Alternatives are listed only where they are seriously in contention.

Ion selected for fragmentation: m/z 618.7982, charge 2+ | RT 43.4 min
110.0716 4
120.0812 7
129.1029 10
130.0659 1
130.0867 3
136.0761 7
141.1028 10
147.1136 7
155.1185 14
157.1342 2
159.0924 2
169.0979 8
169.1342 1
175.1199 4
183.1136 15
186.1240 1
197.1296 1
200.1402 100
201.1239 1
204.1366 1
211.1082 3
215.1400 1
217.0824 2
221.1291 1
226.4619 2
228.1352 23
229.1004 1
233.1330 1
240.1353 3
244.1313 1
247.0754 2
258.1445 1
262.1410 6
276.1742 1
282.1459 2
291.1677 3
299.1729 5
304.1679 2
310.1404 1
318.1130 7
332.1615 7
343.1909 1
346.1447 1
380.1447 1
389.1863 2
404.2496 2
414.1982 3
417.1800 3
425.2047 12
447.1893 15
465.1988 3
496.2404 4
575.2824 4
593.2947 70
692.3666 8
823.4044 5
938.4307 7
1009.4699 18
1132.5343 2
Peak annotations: y1 +K at 147.11 | y2 +D at 262.14 | y3 +Y at 425.20 | y4 +A at 496.24 | y5 +P at 593.29 | y6 +V at 692.37 | y7 +M at 823.40 | y8 +N(+0.98) at 938.43 | y9 +A at 1009.47 | b2 +NI at 228.14 | b3 +A at 299.17 | b4 +N(+0.98) at 414.20 | y1-H2O at 129.10 | y1-NH3 at 130.09 | y2-H2O at 244.13 | y5-H2O at 575.28 | b2-NH3 at 211.11 | b3-NH3 at 282.15 | a2 at 200.14 | PA-CO internal at 141.10 | PA internal at 169.10 | VP-CO internal at 169.13 | VP internal at 197.13 | N(+0.98)M internal at 247.08 | AN(+0.98)M internal at 318.11 | PAY internal at 332.16 | N(+0.98)MV internal at 346.14 | AN(+0.98)MV internal at 417.18 | PAYD internal at 447.19 | Imm-Y at 136.08
Putative peptide: NIAN(+0.98)MVPAYDK
How sure: 99%
Other candidates: none
Chemical formula: C54H85N13O18S | Calculated mass: 1235.5856 Da | Precursor error: -3.1 ppm | Intensity explained: 81% | Precursor neutral mass: 1235.582 Da | Residues whose order the peaks leave open: N1-I2

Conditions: Cleavage enzyme: trypsin. Which fragmentation method? HCD.